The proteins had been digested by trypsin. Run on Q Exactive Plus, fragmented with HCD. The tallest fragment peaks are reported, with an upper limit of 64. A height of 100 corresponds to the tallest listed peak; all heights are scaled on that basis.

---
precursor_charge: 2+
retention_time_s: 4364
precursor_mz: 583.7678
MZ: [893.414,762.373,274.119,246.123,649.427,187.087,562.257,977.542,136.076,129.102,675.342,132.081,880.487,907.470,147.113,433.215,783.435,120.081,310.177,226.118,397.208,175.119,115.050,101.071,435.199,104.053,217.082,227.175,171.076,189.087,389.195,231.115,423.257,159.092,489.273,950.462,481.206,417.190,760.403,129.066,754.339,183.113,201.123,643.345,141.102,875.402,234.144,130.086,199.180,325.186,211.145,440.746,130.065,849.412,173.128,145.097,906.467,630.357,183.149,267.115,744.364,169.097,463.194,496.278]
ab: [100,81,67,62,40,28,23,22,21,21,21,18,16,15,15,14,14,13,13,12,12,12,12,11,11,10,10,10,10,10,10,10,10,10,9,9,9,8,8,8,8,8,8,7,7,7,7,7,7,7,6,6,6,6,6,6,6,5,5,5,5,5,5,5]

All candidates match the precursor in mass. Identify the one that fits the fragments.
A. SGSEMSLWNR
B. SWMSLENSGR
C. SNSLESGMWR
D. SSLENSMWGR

Candidate B. Matched ions (b and y): 1 for A, 7 for B, 1 for C and 2 for D.

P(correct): 99%
Identified fragments:
175.119  y1
433.215  y4
562.257  y5
675.342  y6
762.373  y7
893.414  y8
274.119  b2
744.364  y7-H2O
875.402  y8-H2O
246.123  a2
173.128  int(SL-CO)
183.113  int(SL-H2O)
201.123  int(SL)
104.053  imm. M
159.092  imm. W